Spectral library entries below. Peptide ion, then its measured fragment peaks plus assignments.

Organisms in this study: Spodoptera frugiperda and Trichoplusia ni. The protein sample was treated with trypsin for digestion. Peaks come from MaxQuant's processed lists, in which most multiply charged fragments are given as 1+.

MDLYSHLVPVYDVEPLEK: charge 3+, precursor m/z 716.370
ion at 110.072, 35 <H immonium>
ion at 115.086, 5
ion at 120.081, 100
ion at 124.040, 5
ion at 129.102, 50 <y1-H2O>
ion at 130.065, 7
ion at 130.086, 25 <y1-NH3>
ion at 133.043, 7
ion at 136.076, 90 <Y immonium>
ion at 141.102, 11
ion at 143.118, 16
ion at 147.113, 46 <y1>
ion at 155.082, 7
ion at 156.076, 15
ion at 157.097, 6
ion at 157.134, 5
ion at 158.094, 6
ion at 159.077, 5
ion at 169.134, 22
ion at 171.113, 12
ion at 173.128, 14
ion at 174.054, 5
ion at 175.087, 6
ion at 175.119, 63
ion at 179.049, 20
ion at 183.055, 18
ion at 183.113, 6
ion at 183.149, 23
ion at 185.128, 7
ion at 185.165, 14
ion at 187.144, 40
ion at 197.128, 18
ion at 199.180, 18
ion at 200.140, 13
ion at 201.087, 5
ion at 201.123, 31
ion at 203.119, 23
ion at 211.144, 17
ion at 213.087, 5
ion at 213.160, 7
ion at 215.139, 27
ion at 216.099, 6
ion at 217.135, 12
ion at 218.150, 12
ion at 225.123, 5
ion at 226.118, 6
ion at 227.102, 7
ion at 228.134, 27
ion at 229.117, 26
ion at 230.077, 5
ion at 240.133, 5
ion at 242.149, 23
ion at 243.133, 7
ion at 245.128, 6
ion at 246.156, 7
ion at 247.075, 6 <b2>
ion at 249.160, 6
ion at 250.085, 13
ion at 263.139, 49
ion at 267.116, 71
ion at 283.137, 8
ion at 288.203, 7
ion at 295.111, 12
ion at 311.136, 12
ion at 327.096, 21
ion at 327.130, 6
ion at 329.146, 14
ion at 338.184, 5
ion at 342.202, 14
ion at 355.090, 9
ion at 390.199, 8
ion at 423.185, 7
ion at 433.204, 14
ion at 453.273, 6
ion at 486.291, 35 <y4>
ion at 537.289, 14 <y9-H2O++>
ion at 560.306, 6
ion at 580.273, 25
ion at 652.316, 7
ion at 679.342, 17
ion at 714.397, 5 <y6>
ion at 730.412, 24
ion at 743.345, 6
ion at 747.310, 5 <b6>
ion at 765.396, 11
ion at 769.312, 5
ion at 778.400, 11
ion at 795.376, 6
ion at 829.423, 7 <y7>
ion at 842.345, 5
ion at 843.503, 6
ion at 859.372, 6
ion at 860.387, 12 <b7>
ion at 918.453, 5
ion at 959.461, 15 <b8>
ion at 989.471, 6
ion at 992.493, 22 <y8>
ion at 1118.479, 11
ion at 1136.638, 24
ion at 1146.612, 5
Posterior probability: 90%

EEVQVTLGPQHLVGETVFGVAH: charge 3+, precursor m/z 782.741
ion at 110.072, 66 <H immonium>
ion at 115.087, 6
ion at 117.102, 8
ion at 120.081, 38 <F immonium>
ion at 129.102, 28
ion at 130.086, 7
ion at 133.043, 5
ion at 136.076, 26
ion at 147.113, 16
ion at 155.118, 5
ion at 156.077, 100 <y1>
ion at 166.086, 5
ion at 169.133, 5
ion at 173.129, 6 <internal VT-CO>
ion at 175.119, 31
ion at 183.056, 7
ion at 183.113, 10 <internal VT-H2O>
ion at 183.149, 37
ion at 185.165, 5
ion at 187.144, 6 <internal TL-CO>
ion at 195.077, 6
ion at 197.129, 8 <internal TL-H2O>
ion at 199.108, 7
ion at 200.139, 31 <internal VQ-CO>
ion at 201.123, 13 <internal VT>
ion at 209.104, 11 <y2-H2O>
ion at 211.108, 9 <internal EV-H2O>
ion at 211.144, 30
ion at 213.087, 14
ion at 215.139, 8 <internal TL>
ion at 217.082, 5
ion at 225.099, 7
ion at 226.119, 8 <internal PQ>
ion at 227.115, 51 <y2>
ion at 227.175, 5
ion at 228.135, 49 <internal VQ>
ion at 229.119, 7 <internal EV>
ion at 231.097, 27 <a2>
ion at 241.082, 19 <b2-H2O>
ion at 244.093, 6
ion at 244.165, 8
ion at 259.093, 58 <b2>
ion at 294.108, 7
ion at 294.182, 5
ion at 297.156, 5
ion at 304.166, 6 <internal VFG>
ion at 311.172, 8
ion at 312.154, 22
ion at 326.180, 7 <y3>
ion at 339.168, 5 <internal EVQ-H2O>
ion at 340.151, 23 <b3-H2O>
ion at 357.177, 14 <internal EVQ>
ion at 358.161, 12 <b3>
ion at 383.198, 22 <y4>
ion at 390.167, 5
ion at 425.243, 5
ion at 459.259, 9
ion at 468.206, 13 <b4-H2O>
ion at 486.216, 7 <b4>
ion at 496.275, 5
ion at 504.244, 5
ion at 530.273, 20 <y5>
ion at 533.282, 12
ion at 567.274, 5 <b5-H2O>
ion at 578.306, 6
ion at 601.303, 6 <b11-NH3++>
ion at 603.308, 5
ion at 632.354, 7 <internal PQHLVG>
ion at 634.330, 6
ion at 712.348, 7
ion at 726.862, 9
ion at 730.393, 7 <y7>
ion at 747.421, 6
ion at 828.491, 6
ion at 846.491, 9
ion at 881.461, 11 <y17++>
ion at 900.424, 13
ion at 904.411, 9
ion at 916.452, 24 <y9>
ion at 931.499, 5
ion at 962.534, 6
ion at 971.457, 17
ion at 972.501, 10
ion at 1015.521, 19 <y10>
ion at 1070.529, 13
ion at 1104.524, 8
ion at 1109.571, 5
ion at 1128.600, 12 <y11>
ion at 1135.560, 7
ion at 1185.560, 5
ion at 1242.574, 41
ion at 1265.656, 10 <y12>
ion at 1265.679, 10
ion at 1338.638, 6
ion at 1355.666, 18
ion at 1509.669, 7
ion at 1547.792, 21 <y15>
ion at 1571.760, 6
ion at 1660.866, 7 <y16>
ion at 1734.810, 6
Posterior probability: 99%

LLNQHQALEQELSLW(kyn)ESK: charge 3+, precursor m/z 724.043
ion at 110.072, 48 <H immonium>
ion at 120.081, 31
ion at 129.066, 19
ion at 129.102, 48 <y1-H2O>
ion at 130.086, 22 <y1-NH3>
ion at 133.043, 8
ion at 136.076, 100
ion at 147.113, 35 <y1>
ion at 159.092, 8 <W immonium>
ion at 171.113, 8
ion at 173.092, 9 <y3-H2O++>
ion at 173.128, 28 <internal LS-CO>
ion at 175.119, 16
ion at 178.065, 8
ion at 183.113, 9 <internal LS-H2O>
ion at 183.149, 13
ion at 187.144, 7
ion at 197.128, 9
ion at 199.108, 17
ion at 199.180, 99 <a2>
ion at 201.123, 29 <internal LS>
ion at 207.112, 52
ion at 211.144, 13
ion at 212.103, 15
ion at 213.087, 7
ion at 215.139, 22 <internal LE-CO>
ion at 216.133, 8 <y2-H2O>
ion at 226.119, 25
ion at 227.103, 36
ion at 227.175, 34 <b2>
ion at 228.134, 8 <internal LN>
ion at 230.113, 7 <internal EQ-CO>
ion at 233.129, 11
ion at 234.145, 41 <y2>
ion at 235.109, 18
ion at 240.098, 33 <internal EQ-H2O>
ion at 241.080, 12
ion at 243.134, 15 <internal LE>
ion at 244.130, 8
ion at 258.108, 32 <internal EQ>
ion at 266.125, 17 <internal QH>
ion at 267.116, 16
ion at 304.166, 14 <internal LW(kyn)>
ion at 320.123, 15 <internal W(kyn)E>
ion at 325.187, 9
ion at 337.160, 9 <internal HQA>
ion at 340.186, 31
ion at 345.176, 29 <y3-H2O>
ion at 358.208, 27
ion at 363.187, 24 <y3>
ion at 369.140, 9
ion at 371.193, 8 <internal LEQ>
ion at 380.166, 11 <internal NQH>
ion at 391.198, 11 <internal SLW(kyn)>
ion at 433.209, 8 <internal LW(kyn)E>
ion at 447.219, 8
ion at 472.287, 15
ion at 492.251, 9
ion at 508.225, 16 <internal NQHQ>
ion at 520.240, 8 <internal SLW(kyn)E>
ion at 535.253, 8 <y4-H2O>
ion at 553.265, 52 <y4>
ion at 579.266, 25
ion at 584.274, 12
ion at 606.337, 14 <b5>
ion at 666.345, 32 <y5>
ion at 675.319, 8
ion at 691.349, 8
ion at 692.352, 25
ion at 734.392, 30 <b6>
ion at 753.378, 82 <y6>
ion at 777.437, 19 <a7>
ion at 788.407, 17 <b7-NH3>
ion at 805.433, 64 <b7>
ion at 809.445, 10
ion at 821.390, 13
ion at 851.409, 7
ion at 854.372, 9
ion at 866.461, 52 <y7>
ion at 890.524, 16 <a8>
ion at 897.432, 10
ion at 918.518, 23 <b8>
ion at 925.409, 14
ion at 934.478, 14
ion at 961.434, 10
ion at 964.490, 7
ion at 977.493, 10 <y8-H2O>
ion at 991.427, 10
ion at 995.504, 16 <y8>
ion at 996.473, 33
ion at 1047.560, 23 <b9>
ion at 1060.498, 7
ion at 1078.497, 8
ion at 1106.535, 26 <y9-NH3>
ion at 1109.531, 12
ion at 1123.562, 10 <y9>
ion at 1138.501, 9
ion at 1191.578, 9
ion at 1252.603, 9 <y10>
ion at 1285.618, 8
Posterior probability: 90%

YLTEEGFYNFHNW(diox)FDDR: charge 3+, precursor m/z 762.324
ion at 110.071, 11 <H immonium>
ion at 119.049, 3
ion at 120.081, 27 <F immonium>
ion at 129.102, 8
ion at 130.086, 5
ion at 131.118, 3
ion at 136.076, 100 <Y immonium>
ion at 140.071, 3
ion at 147.113, 9
ion at 158.092, 2 <y1-NH3>
ion at 170.117, 2
ion at 174.055, 2
ion at 175.119, 25 <y1>
ion at 177.102, 3
ion at 183.055, 2
ion at 183.149, 8
ion at 185.092, 3
ion at 186.088, 2
ion at 187.072, 3 <internal EG>
ion at 187.144, 5 <internal LT-CO>
ion at 197.128, 3 <internal LT-H2O>
ion at 201.123, 4
ion at 203.102, 11 <internal TE-CO>
ion at 211.144, 9
ion at 212.102, 2
ion at 213.087, 4 <internal TE-H2O>
ion at 215.139, 4 <internal LT>
ion at 227.102, 2
ion at 228.134, 2
ion at 230.077, 2
ion at 231.097, 12 <internal TE>
ion at 241.081, 3
ion at 242.150, 6
ion at 243.108, 2
ion at 244.091, 2
ion at 244.165, 3
ion at 249.159, 49 <a2>
ion at 260.197, 6
ion at 277.154, 13 <b2>
ion at 278.113, 4 <internal YN>
ion at 288.203, 9
ion at 290.145, 32 <y2>
ion at 326.171, 2
ion at 331.160, 3
ion at 331.234, 2
ion at 334.139, 2 <internal EGF>
ion at 340.187, 8
ion at 342.138, 3
ion at 357.175, 2
ion at 360.139, 3 <internal TEE>
ion at 360.190, 3 <b3-H2O>
ion at 378.202, 3 <b3>
ion at 405.173, 3 <y3>
ion at 417.168, 3
ion at 439.255, 6
ion at 453.271, 4
ion at 465.719, 2
ion at 494.301, 2
ion at 524.346, 3
ion at 552.240, 3 <y4>
ion at 552.337, 5
ion at 654.380, 3
ion at 655.381, 3
ion at 659.373, 2
ion at 672.392, 3
ion at 723.290, 3 <y10++>
ion at 730.406, 9
ion at 732.271, 2
ion at 745.428, 2
ion at 753.281, 7 <y5-NH3>
ion at 770.306, 4 <y5>
ion at 825.330, 4 <y12++>
ion at 825.842, 4
ion at 845.442, 2
ion at 861.445, 22
ion at 880.856, 2 <y13-H2O++>
ion at 884.349, 16 <y6>
ion at 901.435, 3
ion at 929.426, 2
ion at 930.426, 3
ion at 965.501, 3
ion at 974.532, 6
ion at 1021.407, 24 <y7>
ion at 1029.498, 6
ion at 1055.573, 10
ion at 1073.592, 4
ion at 1110.605, 2
ion at 1168.476, 9 <y8>
ion at 1169.456, 3
ion at 1202.641, 3
ion at 1282.516, 10 <y9>
ion at 1315.719, 3
ion at 1445.577, 6 <y10>
ion at 1457.786, 8
ion at 1504.791, 2
ion at 1524.847, 5
ion at 1592.653, 3 <y11>
ion at 1779.705, 2
ion at 1890.740, 2 <y14-NH3>
ion at 2008.788, 3 <y15>
Posterior probability: 90%

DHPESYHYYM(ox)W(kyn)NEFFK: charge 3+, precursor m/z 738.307
ion at 110.072, 48 <H immonium>
ion at 120.081, 32 <F immonium>
ion at 129.102, 16 <y1-H2O>
ion at 130.086, 11 <y1-NH3>
ion at 136.076, 21 <Y immonium>
ion at 136.087, 6
ion at 146.060, 3
ion at 147.113, 17 <y1>
ion at 155.118, 2
ion at 162.103, 2
ion at 165.078, 2
ion at 166.061, 7
ion at 171.113, 3
ion at 173.128, 8
ion at 174.055, 3
ion at 180.077, 6
ion at 182.081, 12
ion at 187.071, 2
ion at 190.061, 3
ion at 190.097, 2
ion at 197.128, 2
ion at 199.108, 5 <internal PE-CO>
ion at 200.139, 2
ion at 201.123, 11
ion at 204.134, 2
ion at 207.088, 4
ion at 208.072, 6
ion at 209.140, 3
ion at 215.139, 7
ion at 223.108, 2
ion at 225.098, 32 <a2>
ion at 225.122, 4
ion at 227.102, 7 <internal PE>
ion at 228.134, 5
ion at 231.113, 2
ion at 235.083, 11 <b2-H2O>
ion at 236.066, 22
ion at 237.135, 2
ion at 239.102, 10
ion at 243.134, 11
ion at 244.093, 3 <internal NE>
ion at 253.093, 100 <b2>
ion at 258.145, 6
ion at 294.144, 12
ion at 294.182, 17 <y2>
ion at 296.124, 20 <internal PES-H2O>
ion at 300.156, 4
ion at 301.129, 5 <internal YH>
ion at 312.155, 33
ion at 314.134, 7 <internal PES>
ion at 315.167, 5
ion at 330.165, 18
ion at 369.176, 3
ion at 379.234, 7
ion at 387.187, 4
ion at 388.159, 3 <internal SYH>
ion at 391.157, 2
ion at 397.245, 6
ion at 407.229, 5
ion at 409.212, 8
ion at 425.240, 8
ion at 426.195, 3
ion at 441.249, 8 <y3>
ion at 444.206, 2
ion at 449.204, 3
ion at 459.187, 2
ion at 477.197, 2 <internal PESY>
ion at 482.260, 5
ion at 496.241, 5
ion at 517.202, 2 <internal ESYH>
ion at 539.285, 2
ion at 570.295, 3 <y4>
ion at 586.262, 6
ion at 596.243, 2
ion at 614.256, 8 <internal PESYH>
ion at 684.342, 3 <y5>
ion at 693.258, 2
ion at 711.270, 7 <b6-H2O>
ion at 749.324, 4
ion at 777.318, 7 <internal PESYHY>
ion at 838.348, 5 <a7>
ion at 857.381, 2 <y6-NH3>
ion at 866.342, 10 <b7>
ion at 874.411, 3 <y6>
ion at 912.385, 2
ion at 940.385, 4
ion at 957.447, 4 <y7-CH4SO>
ion at 1021.443, 2 <y7>
ion at 1029.402, 2 <b8>
ion at 1104.453, 2
ion at 1120.509, 6 <y8-CH4SO>
ion at 1184.503, 3 <y8>
ion at 1277.485, 2
ion at 1283.569, 5 <y9-CH4SO>
ion at 1327.519, 2
ion at 1456.584, 2
ion at 1457.551, 4
ion at 1520.576, 2
ion at 1896.817, 5 <y14-CH4SO>
ion at 1961.798, 2
Posterior probability: 90%